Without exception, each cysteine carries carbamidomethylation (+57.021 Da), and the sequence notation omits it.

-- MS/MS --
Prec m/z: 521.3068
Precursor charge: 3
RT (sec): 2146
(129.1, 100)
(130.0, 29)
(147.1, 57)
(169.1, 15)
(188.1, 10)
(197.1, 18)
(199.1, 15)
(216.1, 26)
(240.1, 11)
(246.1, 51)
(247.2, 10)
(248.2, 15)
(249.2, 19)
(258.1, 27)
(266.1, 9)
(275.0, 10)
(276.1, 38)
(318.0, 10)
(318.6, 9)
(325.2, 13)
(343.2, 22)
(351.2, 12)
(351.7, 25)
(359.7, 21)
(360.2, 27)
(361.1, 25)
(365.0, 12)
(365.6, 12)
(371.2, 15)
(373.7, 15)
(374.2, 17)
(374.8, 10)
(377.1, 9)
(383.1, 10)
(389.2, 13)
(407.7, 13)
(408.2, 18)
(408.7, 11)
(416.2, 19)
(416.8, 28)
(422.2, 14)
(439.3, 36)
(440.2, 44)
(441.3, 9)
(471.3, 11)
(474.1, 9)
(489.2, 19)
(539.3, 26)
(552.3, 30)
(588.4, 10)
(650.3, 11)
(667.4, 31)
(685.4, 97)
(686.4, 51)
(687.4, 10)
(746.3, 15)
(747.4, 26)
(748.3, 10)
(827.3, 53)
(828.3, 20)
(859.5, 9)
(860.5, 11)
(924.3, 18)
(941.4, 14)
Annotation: 147.1 (y1), 246.1 (y2), 361.1 (y3), 489.2 (y4), 588.4 (y5), 685.4 (y6), 266.1 (b2), 439.3 (b7^2), 129.1 (y1-18), 471.3 (y4-18), 377.1 (b3-17), 746.3 (b6-18), 373.7 (b6-18^2), 859.5 (b7-18), 343.2 (y6^2 or y3-18), 686.4 (y6 M+1)
Best match: QHKEQLLPVKDVK [0.99]
Molecular formula: C70H120N20O20; Calculated mass: 1560.8988 Da; Precursor error: -0.1 ppm; Intensity explained: 38%; Cleavages seen: 7 of 12; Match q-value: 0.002; Observed mass: 1560.899 Da; Order not fixed by the main ion series: Q1-H2, K3-L7

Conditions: Species: Mus musculus. Digestion protease: trypsin. MS2 resolution: low (0.5 m/z tolerance).